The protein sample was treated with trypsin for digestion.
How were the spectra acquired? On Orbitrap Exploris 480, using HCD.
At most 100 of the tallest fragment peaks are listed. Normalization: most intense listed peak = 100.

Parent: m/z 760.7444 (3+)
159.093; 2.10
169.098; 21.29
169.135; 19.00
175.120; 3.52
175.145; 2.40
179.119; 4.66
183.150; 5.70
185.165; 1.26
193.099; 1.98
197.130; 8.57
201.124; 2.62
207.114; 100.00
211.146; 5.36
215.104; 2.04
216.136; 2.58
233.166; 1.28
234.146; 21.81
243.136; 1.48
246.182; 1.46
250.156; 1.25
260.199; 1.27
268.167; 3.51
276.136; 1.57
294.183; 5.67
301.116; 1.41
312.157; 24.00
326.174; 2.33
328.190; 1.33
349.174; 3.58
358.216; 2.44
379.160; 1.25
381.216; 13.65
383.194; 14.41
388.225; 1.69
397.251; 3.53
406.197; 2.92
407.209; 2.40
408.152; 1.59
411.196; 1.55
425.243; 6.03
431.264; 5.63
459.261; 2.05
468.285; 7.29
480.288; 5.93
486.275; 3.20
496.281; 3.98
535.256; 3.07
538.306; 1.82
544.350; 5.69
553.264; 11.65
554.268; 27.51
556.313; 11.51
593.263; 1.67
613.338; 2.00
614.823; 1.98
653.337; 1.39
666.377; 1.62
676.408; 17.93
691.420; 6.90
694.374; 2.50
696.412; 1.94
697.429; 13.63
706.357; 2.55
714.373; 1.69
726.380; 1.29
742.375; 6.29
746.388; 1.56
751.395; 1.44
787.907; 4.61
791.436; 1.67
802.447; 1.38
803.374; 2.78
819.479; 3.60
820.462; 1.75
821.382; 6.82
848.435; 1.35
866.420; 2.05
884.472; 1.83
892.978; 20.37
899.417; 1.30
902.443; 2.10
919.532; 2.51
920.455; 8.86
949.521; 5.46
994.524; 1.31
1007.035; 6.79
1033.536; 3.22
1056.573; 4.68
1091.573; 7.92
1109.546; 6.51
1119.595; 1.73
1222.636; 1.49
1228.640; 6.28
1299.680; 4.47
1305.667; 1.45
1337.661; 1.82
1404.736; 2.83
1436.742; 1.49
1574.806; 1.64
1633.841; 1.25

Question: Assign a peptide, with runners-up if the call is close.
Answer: {"APVDLPIFQAHGDKDPVVSFK": "high"}

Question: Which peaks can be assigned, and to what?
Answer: 312.157 is int PVD | 169.098 is b2 | 892.978 is y16(2+) | 676.408 is y6 | 383.194 is b4 | 381.216 is y3 | 1091.573 is y10 | 468.285 is a5 | 1007.035 is y18(2+) | 1228.640 is y11 | 425.243 is int PVDL | 480.288 is y4 | 294.183 is y2 | 949.521 is y17(2+) | 1056.573 is y19(2+) | 787.907 is y14(2+) | 1299.680 is y12 | 496.281 is b5 | 268.167 is b3 | 486.275 is int PIFQ | 919.532 is y8 | 694.374 is int PIFQAH | 358.216 is int PIF | 326.174 is int DLP | 614.823 is y11(2+) | 884.472 is y16-NH3(2+) | 714.373 is y13(2+) | 791.436 is y7 | 1574.806 is y14 | 328.190 is int VDL | 250.156 is b3-H2O

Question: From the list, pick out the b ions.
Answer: b2, b3, b4 and b5.